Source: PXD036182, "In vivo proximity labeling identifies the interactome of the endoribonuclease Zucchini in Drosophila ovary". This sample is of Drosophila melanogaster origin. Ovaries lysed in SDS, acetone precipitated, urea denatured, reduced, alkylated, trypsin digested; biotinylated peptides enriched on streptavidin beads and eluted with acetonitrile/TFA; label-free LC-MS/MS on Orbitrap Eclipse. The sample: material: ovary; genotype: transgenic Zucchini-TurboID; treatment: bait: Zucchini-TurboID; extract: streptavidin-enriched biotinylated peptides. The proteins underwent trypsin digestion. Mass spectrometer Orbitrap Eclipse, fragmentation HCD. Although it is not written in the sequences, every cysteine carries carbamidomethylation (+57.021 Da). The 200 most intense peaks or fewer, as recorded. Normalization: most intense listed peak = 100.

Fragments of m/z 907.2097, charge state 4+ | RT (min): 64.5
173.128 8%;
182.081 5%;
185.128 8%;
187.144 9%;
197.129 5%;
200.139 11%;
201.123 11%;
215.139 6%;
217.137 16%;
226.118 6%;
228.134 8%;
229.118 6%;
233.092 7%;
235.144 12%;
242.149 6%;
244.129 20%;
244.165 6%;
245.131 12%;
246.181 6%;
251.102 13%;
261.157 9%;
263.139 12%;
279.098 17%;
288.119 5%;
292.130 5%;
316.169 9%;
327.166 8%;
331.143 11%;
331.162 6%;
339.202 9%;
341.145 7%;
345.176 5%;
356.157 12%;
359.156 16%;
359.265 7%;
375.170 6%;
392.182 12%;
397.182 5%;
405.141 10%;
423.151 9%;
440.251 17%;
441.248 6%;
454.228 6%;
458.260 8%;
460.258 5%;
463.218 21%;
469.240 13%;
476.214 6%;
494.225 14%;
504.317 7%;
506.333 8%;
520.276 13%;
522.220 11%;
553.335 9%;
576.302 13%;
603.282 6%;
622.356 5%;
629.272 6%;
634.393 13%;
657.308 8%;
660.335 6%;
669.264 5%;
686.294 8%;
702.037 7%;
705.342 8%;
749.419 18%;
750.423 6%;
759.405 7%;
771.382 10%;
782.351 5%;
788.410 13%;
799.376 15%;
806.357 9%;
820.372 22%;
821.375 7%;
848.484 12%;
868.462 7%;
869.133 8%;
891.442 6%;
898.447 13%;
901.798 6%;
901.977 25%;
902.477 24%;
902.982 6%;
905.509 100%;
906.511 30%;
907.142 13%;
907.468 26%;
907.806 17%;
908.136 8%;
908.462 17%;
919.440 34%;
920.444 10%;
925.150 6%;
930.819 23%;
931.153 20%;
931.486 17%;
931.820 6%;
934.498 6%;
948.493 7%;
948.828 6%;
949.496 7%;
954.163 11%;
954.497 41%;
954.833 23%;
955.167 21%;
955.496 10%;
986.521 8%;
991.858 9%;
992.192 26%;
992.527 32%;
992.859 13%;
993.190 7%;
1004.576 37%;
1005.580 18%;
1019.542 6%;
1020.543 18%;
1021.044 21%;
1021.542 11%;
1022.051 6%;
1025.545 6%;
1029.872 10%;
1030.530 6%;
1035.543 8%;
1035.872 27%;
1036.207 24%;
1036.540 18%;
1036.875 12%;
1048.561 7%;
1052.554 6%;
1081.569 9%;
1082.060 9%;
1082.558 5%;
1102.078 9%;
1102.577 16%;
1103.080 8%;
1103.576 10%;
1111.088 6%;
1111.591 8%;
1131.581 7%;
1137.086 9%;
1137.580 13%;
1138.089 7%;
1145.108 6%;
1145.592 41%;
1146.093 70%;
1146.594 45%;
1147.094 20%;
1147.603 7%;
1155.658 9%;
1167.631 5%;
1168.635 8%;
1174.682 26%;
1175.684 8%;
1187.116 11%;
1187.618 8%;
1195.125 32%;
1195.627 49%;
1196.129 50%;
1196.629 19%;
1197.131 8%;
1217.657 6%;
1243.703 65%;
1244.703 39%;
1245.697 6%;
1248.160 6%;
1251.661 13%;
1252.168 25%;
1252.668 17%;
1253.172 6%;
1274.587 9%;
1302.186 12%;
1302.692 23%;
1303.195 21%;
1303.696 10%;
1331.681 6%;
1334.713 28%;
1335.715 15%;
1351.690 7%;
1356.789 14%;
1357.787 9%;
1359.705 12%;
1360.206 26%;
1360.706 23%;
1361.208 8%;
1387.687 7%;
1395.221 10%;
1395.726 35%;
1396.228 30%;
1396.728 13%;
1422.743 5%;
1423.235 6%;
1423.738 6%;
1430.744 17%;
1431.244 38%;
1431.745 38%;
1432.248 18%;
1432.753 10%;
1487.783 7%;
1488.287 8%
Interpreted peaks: 261.157 (y2+); 1020.543 (y17++); 1102.078 (y18++); 1145.592 (y19++); 1195.125 (y20++); 1251.661 (y21++); 1302.186 (y22++); 868.462 (y22+++); 1359.705 (y23++); 1395.221 (y24++); 1430.744 (y25++); 954.163 (y25+++); 991.858 (y26+++); 1035.543 (y27+++); 279.098 (b2+); 423.151 (b4+); 522.220 (b5+); 244.129 (y2-NH3+); 1137.086 (y19-NH3++); 405.141 (b4-H2O+); 251.102 (a2+); 494.225 (a5+); 992.192 (y26+++ isotope); 992.527 (y26+++ 2nd isotope); 992.859 (y26+++ 3rd isotope); 1021.044 (y17++ isotope); 1021.542 (y17++ 2nd isotope); 1022.051 (y17++ 3rd isotope); 1035.872 (y27+++ isotope); 1036.207 (y27+++ 2nd isotope); 1036.540 (y27+++ 3rd isotope); 1102.577 (y18++ isotope); 1103.080 (y18++ 2nd isotope); 1103.576 (y18++ 3rd isotope); 1137.580 (y19-NH3++ isotope); 1138.089 (y19-NH3++ 2nd isotope); 1146.093 (y19++ isotope); 1146.594 (y19++ 2nd isotope); 1147.094 (y19++ 3rd isotope); 1195.627 (y20++ isotope); 1196.129 (y20++ 2nd isotope); 1196.629 (y20++ 3rd isotope); 1252.168 (y21++ isotope); 1252.668 (y21++ 2nd isotope); 1253.172 (y21++ 3rd isotope); 1302.692 (y22++ isotope); 1303.195 (y22++ 2nd isotope); 1303.696 (y22++ 3rd isotope); 1360.206 (y23++ isotope); 1360.706 (y23++ 2nd isotope); 1361.208 (y23++ 3rd isotope); 1431.244 (y25++ isotope); 1431.745 (y25++ 2nd isotope); 1432.248 (y25++ 3rd isotope)
Putative peptide: YDSGVMLAADTLVSYGSMARYQNIERVFKVNK
Posterior probability: 0.90
Mods: none; Theoretical neutral mass: 3624.8069 Da; Explained intensity: 38%; Backbone bonds with an ion: 14 of 31
Probably co-isolated: YVEAIEDVPSGNICGLVGVDQFLVK/3 at m/z 907.80, with 246.181 (y2+); 263.139 (b2+); 359.265 (y3+); 392.182 (b3+); 463.218 (b4+); 506.333 (y4+); 576.302 (b5+); 634.393 (y5+); 705.342 (b6+); 749.419 (y6+); 820.372 (b7+); 848.484 (y7+); 905.509 (y8+); 919.440 (b8+); 1004.576 (y9+); 1174.682 (y11+); 1274.587 (b12+); 1334.713 (y12+)